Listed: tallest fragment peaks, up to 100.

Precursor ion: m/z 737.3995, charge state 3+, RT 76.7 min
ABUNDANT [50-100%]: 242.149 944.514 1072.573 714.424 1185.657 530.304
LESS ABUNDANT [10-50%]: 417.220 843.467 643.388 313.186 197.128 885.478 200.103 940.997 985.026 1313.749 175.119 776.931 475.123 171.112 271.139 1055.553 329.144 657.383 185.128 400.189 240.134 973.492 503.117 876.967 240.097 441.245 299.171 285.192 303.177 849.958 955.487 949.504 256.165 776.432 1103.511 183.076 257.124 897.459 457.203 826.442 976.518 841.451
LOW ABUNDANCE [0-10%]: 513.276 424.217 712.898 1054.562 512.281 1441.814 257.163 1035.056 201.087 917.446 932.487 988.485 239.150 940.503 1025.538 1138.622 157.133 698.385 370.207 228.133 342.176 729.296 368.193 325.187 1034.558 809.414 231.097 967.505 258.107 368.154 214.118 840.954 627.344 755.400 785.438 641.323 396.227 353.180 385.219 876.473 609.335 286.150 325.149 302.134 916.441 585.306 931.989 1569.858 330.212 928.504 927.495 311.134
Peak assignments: int(AL-28) = 157.133, int(AV) = 171.112, y1 = 175.119, int(AE-18) = 183.076, int(AL) = 185.128, int(AQ) = 200.103, int(AE) = 201.087, int(LN) = 228.133, int(TE) = 231.097, int(EQ-18) = 240.097, b3 = 242.149, int(QQ) = 257.124, int(QK) = 257.163, int(EQ) = 258.107, int(AQA) = 271.139, a4 = 285.192, y2-17 = 286.150, int(VAQ) = 299.171, int(TEA) = 302.134, y2 = 303.177, int(QAE-18) = 311.134, b4 = 313.186, int(QAE) = 329.144, int(AVAQ) = 370.207, int(QQK) = 385.219, y3-17 = 400.189, y3 = 417.220, b5-17 = 424.217, b5 = 441.245, int(QAEQ) = 457.203, b6 = 512.281, b10^2 = 513.276, y4 = 530.304, b7 = 641.323, y5 = 643.388, y11^2 = 657.383, y12-17^2 = 712.898, y6 = 714.424, y13-18^2 = 776.432, y13-17^2 = 776.931, y13^2 = 785.438, y7-17 = 826.442, b16^2 = 840.954, y14-17^2 = 841.451, y7 = 843.467, y14^2 = 849.958, y15-18^2 = 876.473, y15-17^2 = 876.967, y15^2 = 885.478, y8-17 = 927.495, y8-17 iso1 = 928.504, y16-18^2 = 940.503, y16-17^2 = 940.997, y8 = 944.514, y16^2 = 949.504, y17-17^2 = 976.518, y17^2 = 985.026, b10 = 1025.538, y18^2 = 1034.558, y18^2 iso1 = 1035.056, y9-18 = 1054.562, y9-17 = 1055.553, y9 = 1072.573, b11 = 1138.622, y10 = 1185.657, y11 = 1313.749, y12 = 1441.814, y13 = 1569.858
Shortlist:
1. AAVAQAEQQKLQTEALLNQR, 0.99
PTMs: none
Explained intensity: 81%
Protein match: Multidrug resistance protein MdtA-like barrel-sandwich hybrid domain-containing protein (SPO0111, Q5LWQ4)
Protein positions: 119-138
Species: Ruegeria pomeroyi
Precursor neutral mass: 2209.177 Da
Residues the ladder does not order: none

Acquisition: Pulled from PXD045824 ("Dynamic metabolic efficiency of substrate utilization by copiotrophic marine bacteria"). The study's record names Alteromonas macleodii and Ruegeria pomeroyi DSS-3. Conditions of this sample: strain: DSS-3; material: cells; medium: acetate. Proteolysis was carried out with trypsin. Acquired on Orbitrap Fusion.